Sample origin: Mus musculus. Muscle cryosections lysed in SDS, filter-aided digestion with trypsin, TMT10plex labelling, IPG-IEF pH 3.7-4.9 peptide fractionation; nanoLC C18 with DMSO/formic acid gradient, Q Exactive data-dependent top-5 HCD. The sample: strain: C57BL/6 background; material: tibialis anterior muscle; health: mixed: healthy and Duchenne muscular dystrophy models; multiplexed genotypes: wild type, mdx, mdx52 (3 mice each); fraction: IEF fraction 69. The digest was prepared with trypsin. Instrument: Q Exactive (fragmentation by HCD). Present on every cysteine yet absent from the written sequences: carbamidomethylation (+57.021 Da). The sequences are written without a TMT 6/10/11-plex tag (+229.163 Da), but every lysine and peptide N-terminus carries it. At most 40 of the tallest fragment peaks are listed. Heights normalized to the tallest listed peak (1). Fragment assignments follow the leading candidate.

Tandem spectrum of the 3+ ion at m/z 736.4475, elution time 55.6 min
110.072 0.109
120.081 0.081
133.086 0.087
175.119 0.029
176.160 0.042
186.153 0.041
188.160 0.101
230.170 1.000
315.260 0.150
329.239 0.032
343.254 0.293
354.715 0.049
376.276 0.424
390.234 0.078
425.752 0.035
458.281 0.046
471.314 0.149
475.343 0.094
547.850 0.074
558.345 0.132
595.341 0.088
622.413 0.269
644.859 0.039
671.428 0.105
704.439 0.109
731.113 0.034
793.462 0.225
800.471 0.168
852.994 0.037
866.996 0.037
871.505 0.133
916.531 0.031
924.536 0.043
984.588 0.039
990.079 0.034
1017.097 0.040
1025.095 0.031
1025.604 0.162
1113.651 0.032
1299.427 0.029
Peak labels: y1 +K (376.276); y2 +V (475.343); y3 +F (622.413); y5 2+ +KD (547.850); y8 2+ +AIE (704.439); b1 +L (343.254); b2 +Q (471.314); b3 +S (558.345); b4 +L (671.428); b5 +E (800.471); b6 +A (871.505); b7 +I (984.588); b10 2+ +EKD (793.462); b11 2+ +F (866.996); b12 2+ +V (916.531); y12-NH3 2+ (924.536); a1 (315.260); F immonium (120.081); whole tag (230.170)
Peptide call: LQSLEAIEKDFVK (very strong)
Calculated mass: 2206.3182 Da
Precursor error: +1.1 ppm
Share of listed intensity explained: 75%
Organism: Mus musculus
Observed mass: 2206.321 Da